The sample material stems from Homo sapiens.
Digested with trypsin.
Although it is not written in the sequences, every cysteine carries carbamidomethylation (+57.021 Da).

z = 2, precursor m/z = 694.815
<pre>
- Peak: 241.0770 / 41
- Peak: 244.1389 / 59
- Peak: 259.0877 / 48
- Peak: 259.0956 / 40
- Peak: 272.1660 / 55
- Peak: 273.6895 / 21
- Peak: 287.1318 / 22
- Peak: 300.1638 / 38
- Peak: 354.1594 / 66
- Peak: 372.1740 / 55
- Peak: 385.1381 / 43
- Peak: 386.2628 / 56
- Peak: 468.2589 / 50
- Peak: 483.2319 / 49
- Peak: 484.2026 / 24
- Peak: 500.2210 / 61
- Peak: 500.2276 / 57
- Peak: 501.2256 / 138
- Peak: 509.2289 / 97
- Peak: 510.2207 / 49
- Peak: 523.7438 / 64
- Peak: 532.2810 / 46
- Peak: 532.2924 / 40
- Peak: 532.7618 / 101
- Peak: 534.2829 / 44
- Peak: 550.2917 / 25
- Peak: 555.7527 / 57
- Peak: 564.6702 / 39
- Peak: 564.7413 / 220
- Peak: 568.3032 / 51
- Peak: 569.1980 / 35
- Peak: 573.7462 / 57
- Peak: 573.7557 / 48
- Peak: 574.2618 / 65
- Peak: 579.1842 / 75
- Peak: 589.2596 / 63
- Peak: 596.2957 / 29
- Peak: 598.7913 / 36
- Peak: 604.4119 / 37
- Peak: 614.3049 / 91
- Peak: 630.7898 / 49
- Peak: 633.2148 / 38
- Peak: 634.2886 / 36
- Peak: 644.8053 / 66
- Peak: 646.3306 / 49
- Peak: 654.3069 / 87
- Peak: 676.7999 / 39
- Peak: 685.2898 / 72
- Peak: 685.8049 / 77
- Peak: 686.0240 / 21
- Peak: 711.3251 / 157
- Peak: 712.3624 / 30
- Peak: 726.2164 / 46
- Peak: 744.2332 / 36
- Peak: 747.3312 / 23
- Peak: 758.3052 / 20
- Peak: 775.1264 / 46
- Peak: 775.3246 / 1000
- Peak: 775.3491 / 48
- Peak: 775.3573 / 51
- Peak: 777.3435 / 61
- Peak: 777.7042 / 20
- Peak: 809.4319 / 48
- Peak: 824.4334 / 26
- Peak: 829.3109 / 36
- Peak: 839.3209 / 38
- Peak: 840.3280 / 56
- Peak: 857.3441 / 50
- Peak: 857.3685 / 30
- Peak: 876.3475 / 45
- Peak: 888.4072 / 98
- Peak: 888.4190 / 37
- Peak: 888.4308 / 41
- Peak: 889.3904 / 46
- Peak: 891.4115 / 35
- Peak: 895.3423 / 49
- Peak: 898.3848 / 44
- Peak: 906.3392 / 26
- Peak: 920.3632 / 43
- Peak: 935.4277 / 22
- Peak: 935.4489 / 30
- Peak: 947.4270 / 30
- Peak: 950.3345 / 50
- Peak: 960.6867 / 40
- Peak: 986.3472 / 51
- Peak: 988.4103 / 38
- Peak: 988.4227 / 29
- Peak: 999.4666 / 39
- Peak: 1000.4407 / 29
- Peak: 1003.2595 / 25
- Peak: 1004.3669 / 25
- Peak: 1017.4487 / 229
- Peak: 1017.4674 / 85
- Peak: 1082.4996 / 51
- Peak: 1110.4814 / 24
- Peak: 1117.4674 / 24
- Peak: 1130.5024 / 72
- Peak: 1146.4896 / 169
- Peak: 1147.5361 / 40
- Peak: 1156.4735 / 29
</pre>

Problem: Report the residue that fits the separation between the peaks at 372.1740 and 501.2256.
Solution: A difference of 129.0516 is observed; it matches glutamate (E), residue mass 129.0426.

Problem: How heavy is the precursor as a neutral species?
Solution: 1387.615 Da, which is the difference m/z − 1.00728 multiplied by 2.

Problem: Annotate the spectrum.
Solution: y_5 775.3246, y_7 1017.4487, y_8-H2O^2+ 564.7413, y_8 1146.4896, y_5-CH4SO 711.3251, b_4 501.2256, y_6 888.4072, y_7^2+ 509.2289, b_5 614.3049, precursor-H2O^2+ 685.8049, b_3-H2O 354.1594, y_7-H2O^2+ 500.2210, y_8^2+ 573.7462, b_3 372.1740, b_7-H2O 986.3472, y_8-CH4SO 1082.4996, b_6 857.3441, EE internal 259.0956, y_4 532.2924, b_6-H2O 839.3209, b_5-H2O 596.2957, y_7-NH3 1000.4407, b_7 1004.3669, b_8 1117.4674, y_5-NH3 758.3052

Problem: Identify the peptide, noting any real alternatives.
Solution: ELEEIY[Phospho]M[Oxidation]LPR
Probability: 99%

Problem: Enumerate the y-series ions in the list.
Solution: y4, y5, y6, y7 and y8.